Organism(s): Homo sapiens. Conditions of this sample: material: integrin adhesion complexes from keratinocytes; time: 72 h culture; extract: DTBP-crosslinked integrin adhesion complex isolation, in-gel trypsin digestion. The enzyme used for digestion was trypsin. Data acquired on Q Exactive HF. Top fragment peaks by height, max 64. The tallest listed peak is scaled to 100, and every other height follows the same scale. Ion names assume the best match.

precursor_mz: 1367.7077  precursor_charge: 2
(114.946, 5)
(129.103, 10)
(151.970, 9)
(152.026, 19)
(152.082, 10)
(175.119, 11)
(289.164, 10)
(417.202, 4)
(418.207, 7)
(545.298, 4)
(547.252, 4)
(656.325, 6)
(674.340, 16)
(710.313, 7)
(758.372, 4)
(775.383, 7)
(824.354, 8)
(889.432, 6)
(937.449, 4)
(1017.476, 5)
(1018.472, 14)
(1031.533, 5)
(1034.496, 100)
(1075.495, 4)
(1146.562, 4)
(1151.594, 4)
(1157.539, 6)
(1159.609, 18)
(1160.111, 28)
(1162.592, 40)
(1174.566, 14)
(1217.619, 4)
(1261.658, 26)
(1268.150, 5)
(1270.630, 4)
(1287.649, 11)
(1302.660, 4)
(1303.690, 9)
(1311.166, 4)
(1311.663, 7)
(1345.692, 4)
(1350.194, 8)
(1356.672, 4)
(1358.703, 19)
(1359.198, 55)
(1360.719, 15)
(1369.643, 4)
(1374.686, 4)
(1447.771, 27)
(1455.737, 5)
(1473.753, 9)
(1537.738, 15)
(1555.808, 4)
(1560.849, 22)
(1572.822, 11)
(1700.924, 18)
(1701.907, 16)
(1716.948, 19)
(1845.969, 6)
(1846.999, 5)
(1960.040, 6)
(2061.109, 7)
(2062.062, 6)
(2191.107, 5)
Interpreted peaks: y1 175.119, y2 289.164, b4 417.202, y3 418.207, b5 545.298, y4 547.252, b6-H2O 656.325, b6 674.340, y5 710.313, b7-NH3 758.372, b7 775.383, y6 824.354, b8 889.432, y7 937.449, y8-NH3 1017.476, b9 1018.472, y8 1034.496, b10 1075.495, b11-NH3 1157.539, y20++ 1159.609, y20++ isotope 1160.111, y9 1162.592, b11 1174.566, y10 1261.658, b12-NH3 1270.630, b12 1287.649, y23-NH3++ 1302.660, y23++ 1311.166, y23++ isotope 1311.663, b13-H2O 1356.672, prec-H2O++ 1358.703, prec-NH3++ 1359.198, y11 1360.719, b13 1374.686, y12 1447.771, b14-H2O 1455.737, b14 1473.753, b15-NH3 1555.808, y13 1560.849, b15 1572.822, b16 1700.924, y15 1716.948, y16 1845.969, y17 1960.040
Suggested sequence: ISTDKETNEGVLSVVKPLNYEENR
Confidence in the match: 99%
Theoretical neutral mass: 2733.3821 Da; Mass error: +6.9 ppm; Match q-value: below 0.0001; Protein match: Desmocollin-3 (DSC3, Q14574); Location: 406-429; Protein's organism: Homo sapiens; Neutral mass: 2733.401 Da